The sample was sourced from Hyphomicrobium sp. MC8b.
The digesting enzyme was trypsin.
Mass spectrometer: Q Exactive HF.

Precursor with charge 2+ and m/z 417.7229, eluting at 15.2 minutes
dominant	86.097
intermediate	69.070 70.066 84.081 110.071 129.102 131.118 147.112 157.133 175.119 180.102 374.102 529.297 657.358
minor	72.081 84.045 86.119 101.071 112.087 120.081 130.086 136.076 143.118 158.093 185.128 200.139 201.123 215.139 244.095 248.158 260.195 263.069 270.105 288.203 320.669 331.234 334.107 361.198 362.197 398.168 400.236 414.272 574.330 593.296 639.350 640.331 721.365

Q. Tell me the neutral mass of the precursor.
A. Neutral mass: 833.431 Da; formula: (m/z − 1.00728) × 2.

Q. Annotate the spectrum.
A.
ion	m/z
y1	147.112
y2	260.195
y3	331.234
y5	593.296
y1-H2O	129.102
y1-NH3	130.086
y4-CH4SO	414.272
y5-CH4SO	529.297
y6-CH4SO	657.358
AL-CO internal	157.133
AL internal	185.128
QD internal	244.095
DM(+15.99) internal	263.069
DM(+15.99)A internal	334.107
immonium Q-NH3	84.045
immonium K-NH3	84.081
immonium L/I	86.097
immonium Q	101.071

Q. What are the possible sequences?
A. IQDM(+15.99)ALK
Certainty: 0.98